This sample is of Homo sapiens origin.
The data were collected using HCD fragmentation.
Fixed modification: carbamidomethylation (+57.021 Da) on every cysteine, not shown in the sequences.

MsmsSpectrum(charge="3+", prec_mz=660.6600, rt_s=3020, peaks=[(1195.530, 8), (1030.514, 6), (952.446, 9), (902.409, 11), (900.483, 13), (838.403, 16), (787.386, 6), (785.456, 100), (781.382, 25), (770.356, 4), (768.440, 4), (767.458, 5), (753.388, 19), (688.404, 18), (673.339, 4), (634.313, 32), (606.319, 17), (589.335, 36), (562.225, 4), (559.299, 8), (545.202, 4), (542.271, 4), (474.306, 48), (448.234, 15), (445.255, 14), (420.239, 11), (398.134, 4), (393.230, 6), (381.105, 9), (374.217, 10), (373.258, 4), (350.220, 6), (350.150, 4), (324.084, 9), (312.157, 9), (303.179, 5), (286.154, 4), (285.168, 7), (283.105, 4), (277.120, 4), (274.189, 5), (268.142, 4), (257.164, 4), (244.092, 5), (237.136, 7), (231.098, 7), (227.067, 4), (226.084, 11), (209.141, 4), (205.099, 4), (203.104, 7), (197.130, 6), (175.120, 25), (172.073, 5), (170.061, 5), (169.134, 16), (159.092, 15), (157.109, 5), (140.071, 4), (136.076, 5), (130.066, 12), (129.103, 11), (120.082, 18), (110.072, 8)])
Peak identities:
y1	175.120
y2	274.189
y3	373.258
y4	474.306
y5	589.335
y6	688.404
y7	785.456
y7^2	393.230
y8	900.483
b2	285.168
b3	448.234
b4	634.313
b5	781.382
b6	838.403
b7	952.446
b9	1195.530
y1-H2O	157.109
y2-NH3	257.164
b2-NH3	268.142
a3	420.239
a4	606.319
a5	753.388
int. PV-CO	169.134
int. GN	172.073
int. PV	197.130
int. FG	205.099
int. QD	244.092
int. DPV	312.157
int. YW	350.150
immonium F	120.082
immonium Y	136.076
immonium W	159.092
Top candidate: RQYWFGNQDPVDTVVR, probability 90%
Modifications: none
Chemical formula: C89H130N26O26
Calculated mass: 1978.9650 Da
Share of listed intensity explained: 71%
Bond coverage: 14 of 15
Protein match: Zinc finger FYVE domain-containing protein 1 (ZFYVE1, Q9HBF4)
Neutral mass: 1978.958 Da
Order not fixed by the main ion series: R1-Q2